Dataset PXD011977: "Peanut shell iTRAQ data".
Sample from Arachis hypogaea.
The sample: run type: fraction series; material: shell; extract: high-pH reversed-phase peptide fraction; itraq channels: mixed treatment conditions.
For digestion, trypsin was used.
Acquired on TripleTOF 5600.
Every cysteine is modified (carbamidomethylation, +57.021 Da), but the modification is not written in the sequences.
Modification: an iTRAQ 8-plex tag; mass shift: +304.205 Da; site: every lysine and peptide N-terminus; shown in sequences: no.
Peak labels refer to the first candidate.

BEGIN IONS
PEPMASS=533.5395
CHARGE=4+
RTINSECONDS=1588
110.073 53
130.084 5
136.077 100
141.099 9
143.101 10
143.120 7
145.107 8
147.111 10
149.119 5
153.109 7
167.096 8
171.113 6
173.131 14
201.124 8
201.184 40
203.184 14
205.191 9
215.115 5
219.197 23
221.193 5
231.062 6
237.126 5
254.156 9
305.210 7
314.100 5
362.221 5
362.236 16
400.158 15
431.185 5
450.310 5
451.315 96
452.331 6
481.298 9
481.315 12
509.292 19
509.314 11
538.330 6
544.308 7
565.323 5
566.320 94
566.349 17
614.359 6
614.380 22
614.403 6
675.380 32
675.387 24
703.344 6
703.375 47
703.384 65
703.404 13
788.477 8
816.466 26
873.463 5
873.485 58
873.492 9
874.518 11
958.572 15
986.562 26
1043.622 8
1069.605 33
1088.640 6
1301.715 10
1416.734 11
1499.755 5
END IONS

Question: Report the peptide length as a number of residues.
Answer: Peptide length = 14 residues.

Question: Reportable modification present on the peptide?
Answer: Negative.

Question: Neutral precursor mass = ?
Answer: The expression (m/z − 1.00728) × 4 evaluates to 2130.129 Da.

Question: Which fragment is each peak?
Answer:
* 110.073 = immonium H
* 136.077 = immonium Y
* 171.113 = internal IG
* 201.124 = internal TV
* 231.062 = internal DD
* 305.210 = intact tag
* 362.236 = b1
* 451.315 = y1
* 481.315 = a2
* 538.330 = a3
* 544.308 = b8^2
* 566.320 = b3
* 614.380 = y2
* 675.387 = a4
* 703.384 = b4
* 816.466 = b5
* 873.492 = b6
* 958.572 = a7
* 986.562 = b7
* 1069.605 = b8-H2O
* 1301.715 = b10
* 1416.734 = b11
* 1499.755 = b12-H2O

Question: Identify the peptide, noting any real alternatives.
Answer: GFGHIGITVDDTYK
Certainty: secure, 99%

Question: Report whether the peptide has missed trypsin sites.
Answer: None.

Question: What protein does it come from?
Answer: Lactoylglutathione lyase (Ahy_A03g016950, A0A445E4T5), residues 178 to 191; it is shared, with other genes numbering 1.